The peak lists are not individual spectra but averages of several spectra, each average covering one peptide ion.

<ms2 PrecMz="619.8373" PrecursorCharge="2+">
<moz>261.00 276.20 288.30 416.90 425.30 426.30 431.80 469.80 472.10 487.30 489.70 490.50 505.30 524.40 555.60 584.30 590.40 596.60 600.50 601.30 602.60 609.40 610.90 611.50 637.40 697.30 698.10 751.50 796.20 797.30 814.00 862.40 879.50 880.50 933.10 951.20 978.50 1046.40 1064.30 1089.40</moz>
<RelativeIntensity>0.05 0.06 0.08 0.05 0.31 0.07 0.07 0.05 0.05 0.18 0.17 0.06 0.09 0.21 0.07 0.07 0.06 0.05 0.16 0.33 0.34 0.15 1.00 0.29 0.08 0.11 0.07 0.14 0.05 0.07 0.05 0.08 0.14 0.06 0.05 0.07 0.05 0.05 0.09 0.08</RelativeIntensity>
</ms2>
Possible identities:
  EMVQNLVHLR, 99%
Chemical formula: C53H91N17O15S | Calculated monoisotopic mass: 1237.6601 Da | Bond coverage: 8 of 9 | Protein match: Glucose-6-phosphate 1-dehydrogenase (zwf1, O00091) | Position in protein: 190-199 | Order not fixed by the main ion series: L9-R10
Fragment ions: b2 at 261.00, y2 at 288.30, y3 at 425.30, y3 iso1 at 426.30, y8++ at 489.70, y4 at 524.40, y9++ at 555.60, b5-H2O at 584.30, precursor-H2O++ at 610.90, y5 at 637.40, b6-H2O at 697.30, y6 at 751.50, b7-NH3 at 797.30, y7-NH3 at 862.40, y7 at 879.50, y7 iso1 at 880.50, y8 at 978.50

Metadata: The origin of the sample is Schizosaccharomyces pombe. Acquired with CID fragmentation. Low-resolution MS/MS; allow 0.5 m/z on fragment masses.